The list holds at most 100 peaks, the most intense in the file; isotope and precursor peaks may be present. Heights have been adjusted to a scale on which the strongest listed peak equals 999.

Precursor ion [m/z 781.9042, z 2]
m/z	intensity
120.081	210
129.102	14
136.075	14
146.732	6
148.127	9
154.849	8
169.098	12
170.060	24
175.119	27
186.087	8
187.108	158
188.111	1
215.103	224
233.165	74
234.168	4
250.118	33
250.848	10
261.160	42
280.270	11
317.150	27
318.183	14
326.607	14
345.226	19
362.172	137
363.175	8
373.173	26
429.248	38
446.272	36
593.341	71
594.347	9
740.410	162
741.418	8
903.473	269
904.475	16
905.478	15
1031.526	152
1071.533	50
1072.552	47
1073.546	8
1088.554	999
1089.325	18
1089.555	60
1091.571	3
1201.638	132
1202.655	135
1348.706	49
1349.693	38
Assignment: DVFLGQYFFTGLR
Match probability: 0.99
Mods: none; Matched intensity: 87%; Cleavages seen: 10 of 12; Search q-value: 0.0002; Taxon: Candida albicans; Observed mass: 1561.794 Da; Residues whose order the peaks leave open: D1-V2, G11-L12
Annotated peaks: immonium F at 120.081; immonium Y at 136.075; y1 at 175.119; internal-GQ at 186.087; a2 at 187.108; a2 iso1 at 188.111; b2 at 215.103; internal-FL-CO at 233.165; internal-FL-CO iso1 at 234.168; internal-FL at 261.160; internal-FLG at 318.183; y3 at 345.226; b3 at 362.172; b3 iso1 at 363.175; y4-NH3 at 429.248; y4 at 446.272; y5 at 593.341; y5 iso1 at 594.347; y6 at 740.410; y6 iso1 at 741.418; y7 at 903.473; y7 iso1 at 904.475; y7 iso2 at 905.478; y8 at 1031.526; y9-NH3 at 1071.533; y9 at 1088.554; y9 iso1 at 1089.555; y10 at 1201.638; y11 at 1348.706

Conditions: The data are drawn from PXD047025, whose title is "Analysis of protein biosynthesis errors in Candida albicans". Source organism: Candida albicans. Proteolysis: trypsin. Instrument | Q Exactive.